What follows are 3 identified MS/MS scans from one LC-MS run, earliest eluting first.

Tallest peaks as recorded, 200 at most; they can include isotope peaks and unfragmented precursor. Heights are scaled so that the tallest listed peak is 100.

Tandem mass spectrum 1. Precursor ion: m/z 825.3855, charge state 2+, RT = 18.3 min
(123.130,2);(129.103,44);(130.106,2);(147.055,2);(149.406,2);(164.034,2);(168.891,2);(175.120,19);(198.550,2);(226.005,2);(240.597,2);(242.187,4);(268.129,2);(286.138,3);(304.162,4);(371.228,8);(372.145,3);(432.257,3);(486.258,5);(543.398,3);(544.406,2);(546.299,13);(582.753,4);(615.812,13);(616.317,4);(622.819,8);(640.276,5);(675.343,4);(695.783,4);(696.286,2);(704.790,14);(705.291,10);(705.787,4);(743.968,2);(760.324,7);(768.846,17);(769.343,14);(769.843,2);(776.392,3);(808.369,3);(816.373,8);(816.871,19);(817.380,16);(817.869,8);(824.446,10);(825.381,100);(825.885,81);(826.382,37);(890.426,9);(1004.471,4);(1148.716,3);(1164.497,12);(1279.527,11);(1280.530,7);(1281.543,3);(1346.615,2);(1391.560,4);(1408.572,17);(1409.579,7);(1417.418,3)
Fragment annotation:
- 175.12: y1
- 242.19: b2
- 304.16: y2
- 371.23: b3
- 432.26: y3
- 486.26: b4
- 546.30: y4
- 582.75: y9 2+
- 640.28: y10 2+
- 675.34: y5
- 695.78: y11-H2O 2+
- 696.29: y11-H2O 2+ iso1
- 704.79: y11 2+
- 705.29: y11 2+ iso1
- 705.79: y11 2+ iso2
- 760.32: b6
- 768.85: y12 2+
- 769.34: y12 2+ iso1
- 769.84: y12 2+ iso2
- 776.39: y6
- 816.37: precursor-H2O 2+
- 816.87: precursor-NH3 2+
- 817.38: precursor-NH3 2+ iso1
- 825.38: precursor 2+
- 825.89: precursor 2+ iso1
- 826.38: precursor 2+ iso2
- 890.43: y7
- 1004.47: y8
- 1164.50: y9
- 1279.53: y10
- 1280.53: y10 iso1
- 1281.54: y10 iso2
- 1346.62: b11
- 1391.56: y11-NH3
- 1408.57: y11
- 1409.58: y11 iso1
Candidate peptides:
#1 LKEDC(+57.02)NNTENKER - firm
Intensity explained: 79% | Backbone bonds with an ion: 12 of 12 | Protein match: SH3 domain-binding protein 4 (SH3BP4, Q9P0V3) | Protein's organism: Homo sapiens | Measured neutral mass: 1648.756 Da

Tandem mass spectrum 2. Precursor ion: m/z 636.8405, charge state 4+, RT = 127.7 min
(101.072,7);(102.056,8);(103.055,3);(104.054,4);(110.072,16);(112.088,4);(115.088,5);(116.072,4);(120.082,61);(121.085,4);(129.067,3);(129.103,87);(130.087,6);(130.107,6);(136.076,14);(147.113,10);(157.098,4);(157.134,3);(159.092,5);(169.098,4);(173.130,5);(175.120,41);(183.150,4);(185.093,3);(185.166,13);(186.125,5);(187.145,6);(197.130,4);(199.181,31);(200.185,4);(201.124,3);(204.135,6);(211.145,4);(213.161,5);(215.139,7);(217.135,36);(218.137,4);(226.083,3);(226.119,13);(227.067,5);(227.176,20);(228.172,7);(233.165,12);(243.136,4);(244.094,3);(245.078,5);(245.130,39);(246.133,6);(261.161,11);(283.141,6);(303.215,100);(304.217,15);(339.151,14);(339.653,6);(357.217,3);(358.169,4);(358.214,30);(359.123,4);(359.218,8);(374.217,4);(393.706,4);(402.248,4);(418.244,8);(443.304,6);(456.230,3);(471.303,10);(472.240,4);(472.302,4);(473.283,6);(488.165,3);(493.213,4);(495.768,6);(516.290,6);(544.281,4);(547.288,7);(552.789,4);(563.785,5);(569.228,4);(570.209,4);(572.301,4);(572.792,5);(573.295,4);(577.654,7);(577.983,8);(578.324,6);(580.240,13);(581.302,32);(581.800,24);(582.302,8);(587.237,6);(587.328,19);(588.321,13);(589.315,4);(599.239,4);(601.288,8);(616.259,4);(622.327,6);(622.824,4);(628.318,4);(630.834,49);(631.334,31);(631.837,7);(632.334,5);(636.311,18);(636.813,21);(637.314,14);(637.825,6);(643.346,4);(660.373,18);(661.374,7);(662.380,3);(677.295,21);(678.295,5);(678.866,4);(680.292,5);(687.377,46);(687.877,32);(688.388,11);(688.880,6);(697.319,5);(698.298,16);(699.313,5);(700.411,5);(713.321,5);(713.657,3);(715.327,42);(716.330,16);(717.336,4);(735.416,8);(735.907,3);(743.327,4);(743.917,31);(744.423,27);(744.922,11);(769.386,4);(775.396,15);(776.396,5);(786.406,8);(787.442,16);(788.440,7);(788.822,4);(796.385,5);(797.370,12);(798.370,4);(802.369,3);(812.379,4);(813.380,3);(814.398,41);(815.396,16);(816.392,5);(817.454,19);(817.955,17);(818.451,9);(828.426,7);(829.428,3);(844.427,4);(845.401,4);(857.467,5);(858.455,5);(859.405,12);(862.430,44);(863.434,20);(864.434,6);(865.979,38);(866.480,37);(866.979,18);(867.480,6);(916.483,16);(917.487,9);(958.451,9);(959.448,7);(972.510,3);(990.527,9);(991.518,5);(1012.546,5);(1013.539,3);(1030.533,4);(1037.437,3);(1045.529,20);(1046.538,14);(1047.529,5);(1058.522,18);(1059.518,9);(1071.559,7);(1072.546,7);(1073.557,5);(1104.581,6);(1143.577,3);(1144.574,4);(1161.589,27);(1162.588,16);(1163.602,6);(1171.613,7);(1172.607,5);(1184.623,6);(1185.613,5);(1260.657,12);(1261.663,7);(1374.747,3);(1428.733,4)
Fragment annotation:
- 102.06: immonium E
- 112.09: immonium R-NH3
- 120.08: immonium F
- 121.09: immonium F iso1
- 129.10: internal VG-CO
- 130.11: internal VG-CO iso1
- 157.10: internal VG
- 175.12: y1
- 185.17: internal LV-CO
- 197.13: internal VP
- 199.18: internal LL-CO
- 200.19: internal LL-CO iso1
- 211.15: b2-NH3
- 213.16: internal LV
- 215.14: internal LE-CO
- 217.14: internal PF-CO
- 218.14: internal PF-CO iso1
- 226.08: internal EN-H2O
- 227.07: internal ED-H2O
- 227.18: internal LL
- 228.17: b2
- 233.17: internal FL-CO
- 243.14: internal LE
- 244.09: internal EN
- 245.08: internal ED
- 245.13: internal PF
- 246.13: internal PF iso1
- 261.16: internal FL
- 303.22: y2
- 304.22: y2 iso1
- 357.22: b3
- 358.17: b6 2+
- 358.21: internal PFL
- 359.12: internal DEN
- 359.22: internal PFL iso1
- 418.24: y3
- 456.23: b8 2+
- 471.30: internal PFLL
- 472.24: b4
- 472.30: internal PFLL iso1
- 488.17: internal EDEN
- 495.77: y8 2+
- 544.28: y9-NH3 2+
- 547.29: y4
- 552.79: y9 2+
- 572.30: y10-H2O 2+
- 572.79: y10-NH3 2+
- 573.30: a5
- 577.65: y15 3+
- 577.98: y15 3+ iso1
- 581.30: y10 2+
- 581.80: y10 2+ iso1
- 582.30: y10 2+ iso2
- 601.29: b5
- 622.33: y11-NH3 2+
- 622.82: y11-NH3 2+ iso1
- 630.83: y11 2+
- 631.33: y11 2+ iso1
- 631.84: y11 2+ iso2
- 632.33: y11 2+ iso3
- 643.35: y5-NH3
- 660.37: y5
- 661.37: y5 iso1
- 662.38: y5 iso2
- 678.87: y12-NH3 2+
- 687.38: y12 2+
- 687.88: y12 2+ iso1
- 697.32: b6-H2O
- 698.30: b6-NH3
- 715.33: b6
- 716.33: b6 iso1
- 717.34: b6 iso2
- 735.42: y13-NH3 2+
- 743.92: y13 2+
- 744.42: y13 2+ iso1
- 744.92: y13 2+ iso2
- 775.40: y6
- 776.40: y6 iso1
- 786.41: a7
- 796.39: b7-H2O
- 797.37: b7-NH3
- 798.37: b7-NH3 iso1
- 814.40: b7
- 815.40: b7 iso1
- 817.45: y14 2+
- 817.96: y14 2+ iso1
- 818.45: y14 2+ iso2
- 844.43: y7-H2O
- 845.40: y7-NH3
- 857.47: y15-NH3 2+
- 862.43: y7
- 863.43: y7 iso1
- 864.43: y7 iso2
- 865.98: y15 2+
- 866.48: y15 2+ iso1
- 866.98: y15 2+ iso2
- 867.48: y15 2+ iso3
- 972.51: y8-H2O
- 990.53: y8
- 1030.53: a9
- 1058.52: b9
- 1059.52: b9 iso1
- 1104.58: y9
- 1143.58: y10-H2O
- 1144.57: y10-NH3
- 1161.59: y10
- 1162.59: y10 iso1
- 1171.61: b10
- 1172.61: b10 iso1
- 1260.66: y11
- 1261.66: y11 iso1
Candidate peptides:
#1 VKEDENVPFLLVGNKSDLEDKR - firm
Intensity explained: 72% | Backbone bonds with an ion: 20 of 21 | Protein match: Ras-related protein Ral-A (RALA, P11233) | Protein's organism: Homo sapiens | Measured neutral mass: 2543.333 Da

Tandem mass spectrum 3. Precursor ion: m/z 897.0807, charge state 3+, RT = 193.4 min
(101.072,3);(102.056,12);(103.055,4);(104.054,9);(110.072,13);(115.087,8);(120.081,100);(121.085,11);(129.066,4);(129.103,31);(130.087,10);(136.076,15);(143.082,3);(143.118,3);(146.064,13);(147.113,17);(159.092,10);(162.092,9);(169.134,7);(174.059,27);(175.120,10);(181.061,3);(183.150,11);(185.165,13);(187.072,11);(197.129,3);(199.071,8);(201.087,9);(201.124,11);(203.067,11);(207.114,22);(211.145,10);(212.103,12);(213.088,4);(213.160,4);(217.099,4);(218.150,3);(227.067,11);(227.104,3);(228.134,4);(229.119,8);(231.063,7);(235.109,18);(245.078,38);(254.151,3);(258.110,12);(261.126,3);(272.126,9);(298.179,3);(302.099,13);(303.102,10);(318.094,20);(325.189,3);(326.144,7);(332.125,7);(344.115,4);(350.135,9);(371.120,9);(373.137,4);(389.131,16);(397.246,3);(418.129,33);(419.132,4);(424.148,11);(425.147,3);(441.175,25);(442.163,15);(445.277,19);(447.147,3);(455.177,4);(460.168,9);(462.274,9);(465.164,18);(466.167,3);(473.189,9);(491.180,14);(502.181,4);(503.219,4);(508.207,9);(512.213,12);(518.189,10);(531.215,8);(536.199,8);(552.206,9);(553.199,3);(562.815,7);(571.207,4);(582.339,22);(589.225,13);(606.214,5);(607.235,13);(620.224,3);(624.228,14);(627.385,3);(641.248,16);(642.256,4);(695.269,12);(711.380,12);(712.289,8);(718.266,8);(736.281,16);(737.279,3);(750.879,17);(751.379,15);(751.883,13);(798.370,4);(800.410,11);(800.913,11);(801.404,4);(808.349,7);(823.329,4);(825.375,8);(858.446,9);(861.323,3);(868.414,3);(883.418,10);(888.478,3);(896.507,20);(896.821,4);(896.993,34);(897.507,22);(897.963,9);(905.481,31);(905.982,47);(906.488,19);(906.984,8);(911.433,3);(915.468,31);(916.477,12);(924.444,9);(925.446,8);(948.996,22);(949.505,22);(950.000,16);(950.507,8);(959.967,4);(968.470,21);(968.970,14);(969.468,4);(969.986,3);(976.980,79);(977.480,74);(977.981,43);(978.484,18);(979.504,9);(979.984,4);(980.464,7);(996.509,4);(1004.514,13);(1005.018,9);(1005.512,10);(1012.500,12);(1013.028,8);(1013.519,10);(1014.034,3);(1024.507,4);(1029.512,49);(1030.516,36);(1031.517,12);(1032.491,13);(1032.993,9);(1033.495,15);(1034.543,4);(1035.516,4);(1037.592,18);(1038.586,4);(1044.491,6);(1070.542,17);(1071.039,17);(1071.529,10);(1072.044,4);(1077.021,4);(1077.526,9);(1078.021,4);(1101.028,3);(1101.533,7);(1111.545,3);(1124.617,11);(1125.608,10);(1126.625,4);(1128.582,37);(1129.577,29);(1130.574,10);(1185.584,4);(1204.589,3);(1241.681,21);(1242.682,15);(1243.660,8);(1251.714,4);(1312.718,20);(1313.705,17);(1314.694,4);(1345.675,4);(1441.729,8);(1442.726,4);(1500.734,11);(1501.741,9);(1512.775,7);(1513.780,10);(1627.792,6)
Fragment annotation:
- 102.06: immonium E
- 110.07: immonium H
- 115.09: internal AA-CO
- 120.08: immonium F
- 121.09: immonium F iso1
- 129.10: y1-H2O
- 130.09: y1-NH3
- 143.08: internal AA
- 147.11: y1
- 185.17: internal LV-CO
- 187.07: internal DA
- 201.09: internal AE
- 201.12: y2-NH3
- 203.07: internal SD
- 207.11: a2
- 212.10: internal PN
- 213.16: internal LV
- 217.10: b2-H2O
- 218.15: y2
- 227.10: internal EP
- 228.13: internal GGL
- 231.06: internal DD
- 235.11: b2
- 258.11: internal DAA
- 272.13: internal AAE
- 302.10: internal DDA
- 318.09: internal SDD
- 326.14: internal PNN
- 332.13: b3-H2O
- 350.14: b3
- 373.14: internal DDAA
- 389.13: internal SDDA
- 441.18: internal PNND
- 445.28: y5
- 447.15: b4-H2O
- 465.16: b4
- 466.17: b4 iso1
- 508.21: a5
- 512.21: internal PNNDA
- 518.19: b5-H2O
- 536.20: b5
- 582.34: y6
- 589.23: b6-H2O
- 607.24: b6
- 711.38: y7
- 718.27: b7-H2O
- 736.28: b7
- 737.28: b7 iso1
- 858.45: y8
- 915.47: y9
- 916.48: y9 iso1
- 968.47: y19-NH3 2+
- 968.97: y19-NH3 2+ iso1
- 969.47: y19-NH3 2+ iso2
- 976.98: y19 2+
- 977.48: y19 2+ iso1
- 977.98: y19 2+ iso2
- 978.48: y19 2+ iso3
- 1012.50: y10-NH3
- 1029.51: y10
- 1030.52: y10 iso1
- 1031.52: y10 iso2
- 1032.49: y20-H2O 2+
- 1032.99: y20-H2O 2+ iso1
- 1033.50: y20-H2O 2+ iso2
- 1077.02: y21 2+
- 1077.53: y21 2+ iso1
- 1078.02: y21 2+ iso2
- 1111.55: y11-NH3
- 1128.58: y11
- 1129.58: y11 iso1
- 1130.57: y11 iso2
- 1241.68: y12
- 1242.68: y12 iso1
- 1312.72: y13
- 1441.73: y14
- 1442.73: y14 iso1
- 1512.78: y15
- 1513.78: y15 iso1
- 1627.79: y16
Candidate peptides:
#1 FSDDAAEPNNDAEALVNGFEHGGLAK picked at isotope +1 - good
Intensity explained: 53% | Backbone bonds with an ion: 20 of 25 | Protein match: Protein bicaudal D homolog 2 (BICD2, Q8TD16) | Protein's organism: Homo sapiens | Measured neutral mass: 2688.220 Da (M+1 peak)

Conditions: Organism of origin: Homo sapiens. Sample conditions: material: cell line; strain: IOSE397. Cleaved with trypsin. Peptide fragmentation: HCD.